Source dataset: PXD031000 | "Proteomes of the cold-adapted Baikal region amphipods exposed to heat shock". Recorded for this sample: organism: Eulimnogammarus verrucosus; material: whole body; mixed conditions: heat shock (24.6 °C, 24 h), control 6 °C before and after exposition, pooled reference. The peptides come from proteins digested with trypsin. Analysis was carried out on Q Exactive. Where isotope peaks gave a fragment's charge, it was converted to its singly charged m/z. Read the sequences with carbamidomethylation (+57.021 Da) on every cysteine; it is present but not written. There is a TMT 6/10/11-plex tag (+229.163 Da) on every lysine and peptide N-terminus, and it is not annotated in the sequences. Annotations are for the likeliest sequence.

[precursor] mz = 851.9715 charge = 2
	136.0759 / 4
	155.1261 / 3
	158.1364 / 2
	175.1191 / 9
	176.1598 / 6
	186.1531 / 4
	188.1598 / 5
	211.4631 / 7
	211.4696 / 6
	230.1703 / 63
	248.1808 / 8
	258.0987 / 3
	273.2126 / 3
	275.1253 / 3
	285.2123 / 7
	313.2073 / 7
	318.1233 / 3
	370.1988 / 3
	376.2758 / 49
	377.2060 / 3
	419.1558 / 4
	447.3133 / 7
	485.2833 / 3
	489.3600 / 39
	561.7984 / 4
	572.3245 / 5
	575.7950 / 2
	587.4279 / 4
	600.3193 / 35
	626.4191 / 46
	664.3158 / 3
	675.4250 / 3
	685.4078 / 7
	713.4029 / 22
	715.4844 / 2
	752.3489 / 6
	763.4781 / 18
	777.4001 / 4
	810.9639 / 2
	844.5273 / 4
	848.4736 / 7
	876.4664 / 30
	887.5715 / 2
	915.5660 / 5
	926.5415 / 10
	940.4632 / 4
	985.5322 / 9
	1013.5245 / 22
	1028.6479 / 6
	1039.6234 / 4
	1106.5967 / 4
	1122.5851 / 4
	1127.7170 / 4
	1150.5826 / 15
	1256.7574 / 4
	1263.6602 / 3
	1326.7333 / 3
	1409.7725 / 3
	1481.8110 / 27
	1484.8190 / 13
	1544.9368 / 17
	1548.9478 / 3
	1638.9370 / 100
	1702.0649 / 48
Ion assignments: y1 = 376.2758, y2 = 489.3600, y3 = 626.4191, y4 = 763.4781, y5 = 926.5415, y6 = 1039.6234, y9 = 1326.7333, b1 = 377.2060, b4 = 664.3158, b5 = 777.4001, b6 = 940.4632, b4-CH4SO = 600.3193, b5-CH4SO = 713.4029, b6-CH4SO = 876.4664, b7-CH4SO = 1013.5245, b8-CH4SO = 1150.5826, b9-CH4SO = 1263.6602, Imm-Y = 136.0759, intact tag = 230.1703
ID: M(ox)GTEIYHHLK
Confidence: very strong
Chemical formula: C71[13C]8H125N17[15N]2O20S | Calculated mass: 1701.9278 Da | Error: +0.4 ppm | Backbone bonds with an ion: 7 of 9 | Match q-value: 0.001 | Neutral mass: 1701.928 Da | Stretches of unproven order: G2-E4